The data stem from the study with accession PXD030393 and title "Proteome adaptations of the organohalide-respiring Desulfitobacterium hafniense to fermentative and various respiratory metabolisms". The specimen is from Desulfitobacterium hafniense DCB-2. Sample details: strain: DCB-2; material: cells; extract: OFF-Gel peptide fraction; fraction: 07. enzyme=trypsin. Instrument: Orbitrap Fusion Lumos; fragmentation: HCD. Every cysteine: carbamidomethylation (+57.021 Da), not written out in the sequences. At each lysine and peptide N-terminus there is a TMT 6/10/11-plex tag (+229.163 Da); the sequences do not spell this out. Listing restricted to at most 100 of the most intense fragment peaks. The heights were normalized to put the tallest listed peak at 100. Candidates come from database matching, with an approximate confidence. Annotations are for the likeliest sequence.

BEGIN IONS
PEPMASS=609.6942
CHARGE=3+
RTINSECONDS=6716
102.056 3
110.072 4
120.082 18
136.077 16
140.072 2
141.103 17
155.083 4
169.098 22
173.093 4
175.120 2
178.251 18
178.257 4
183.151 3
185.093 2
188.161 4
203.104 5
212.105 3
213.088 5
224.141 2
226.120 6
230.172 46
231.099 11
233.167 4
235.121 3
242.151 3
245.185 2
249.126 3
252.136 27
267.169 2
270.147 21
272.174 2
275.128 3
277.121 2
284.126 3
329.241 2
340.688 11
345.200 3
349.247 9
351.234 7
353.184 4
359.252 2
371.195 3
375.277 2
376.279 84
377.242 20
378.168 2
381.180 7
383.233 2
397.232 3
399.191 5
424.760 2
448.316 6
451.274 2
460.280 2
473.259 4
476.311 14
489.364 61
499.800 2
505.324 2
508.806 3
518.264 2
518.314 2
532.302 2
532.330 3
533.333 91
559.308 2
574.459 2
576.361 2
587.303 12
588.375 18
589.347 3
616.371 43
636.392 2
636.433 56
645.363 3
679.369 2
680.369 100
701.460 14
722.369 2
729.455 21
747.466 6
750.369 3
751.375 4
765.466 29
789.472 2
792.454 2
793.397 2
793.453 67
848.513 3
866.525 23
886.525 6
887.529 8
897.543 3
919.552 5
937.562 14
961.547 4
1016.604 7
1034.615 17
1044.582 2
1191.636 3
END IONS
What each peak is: 102.056 = E immonium, 120.082 = F immonium, 141.103 = internal-PA-28, 155.083 = internal-AT-18, 169.098 = internal-PA, 173.093 = internal-AT, 203.104 = internal-TE-28, 213.088 = internal-TE-18, 230.172 = intact tag, 231.099 = internal-TE, 245.185 = y2^2, 249.126 = internal-EF-28, 252.136 = internal-PAT-18, 270.147 = internal-PAT, 277.121 = internal-EF, 349.247 = a1, 359.252 = y1-17, 376.279 = y1, 377.242 = b1, 378.168 = internal-TEF, 383.233 = internal-IPAT, 399.191 = internal-PATE, 424.760 = y5-18^2, 448.316 = a2, 460.280 = y6-18^2, 476.311 = b2, 489.364 = y2, 508.806 = y7-18^2, 533.333 = b3, 616.371 = b4-64, 636.433 = y3, 680.369 = b4, 729.455 = b5-64, 747.466 = y4-18, 793.453 = b5, 848.513 = y5-18, 866.525 = y5, 897.543 = b7-64, 919.552 = y6-18, 937.562 = y6, 961.547 = b7, 1016.604 = y7-18, 1034.615 = y7, 1044.582 = b8-18, 1191.636 = b9
Proposed sequence: FVGM(ox)IPATEFLK (prob. 99%)
Molecular formula: C81[13C]8H141N15[15N]2O21S
Calculated mass: 1826.0418 Da
Mass error: +10.4 ppm
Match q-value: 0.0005
Protein: FAD-dependent pyridine nucleotide-disulphide oxidoreductase (Dhaf_0860, B8FX37)
Specificity: one end was not made by the enzyme
Order taken from the database: T8-E9